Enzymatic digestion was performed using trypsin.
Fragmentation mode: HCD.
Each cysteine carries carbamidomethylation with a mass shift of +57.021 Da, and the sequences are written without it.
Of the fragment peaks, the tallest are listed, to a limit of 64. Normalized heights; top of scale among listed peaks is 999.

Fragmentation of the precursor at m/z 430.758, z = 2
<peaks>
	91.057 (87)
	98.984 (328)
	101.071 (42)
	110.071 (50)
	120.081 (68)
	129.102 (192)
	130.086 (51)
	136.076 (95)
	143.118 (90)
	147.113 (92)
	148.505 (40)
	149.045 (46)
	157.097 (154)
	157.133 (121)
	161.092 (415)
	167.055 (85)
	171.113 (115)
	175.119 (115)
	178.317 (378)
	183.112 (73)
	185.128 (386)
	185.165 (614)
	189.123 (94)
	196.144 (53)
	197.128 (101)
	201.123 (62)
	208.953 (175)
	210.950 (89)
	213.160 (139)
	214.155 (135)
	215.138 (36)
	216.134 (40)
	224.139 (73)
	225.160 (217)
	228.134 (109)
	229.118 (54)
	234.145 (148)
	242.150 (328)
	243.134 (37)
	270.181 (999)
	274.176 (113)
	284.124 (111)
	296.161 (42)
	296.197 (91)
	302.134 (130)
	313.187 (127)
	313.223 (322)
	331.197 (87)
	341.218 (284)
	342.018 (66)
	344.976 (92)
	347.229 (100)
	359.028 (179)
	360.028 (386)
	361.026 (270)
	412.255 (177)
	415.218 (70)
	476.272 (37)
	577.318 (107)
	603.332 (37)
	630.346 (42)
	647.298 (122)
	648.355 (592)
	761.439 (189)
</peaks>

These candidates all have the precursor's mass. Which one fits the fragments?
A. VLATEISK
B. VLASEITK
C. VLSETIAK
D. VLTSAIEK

A
b and y ions with a match: 8 for A, 5 for B, 4 for C and 4 for D.

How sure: 99%
Explained peaks: {"y1": 147.113, "y2": 234.145, "y3": 347.229, "y4": 476.272, "y5": 577.318, "y6": 648.355, "y7": 761.439, "b2": 213.160, "y1-H2O": 129.102, "y1-NH3": 130.086, "y2-H2O": 216.134, "y6-H2O": 630.346, "a2": 185.165, "int(ATE-H2O)": 284.124, "int(ATE)": 302.134, "int(LATE)": 415.218}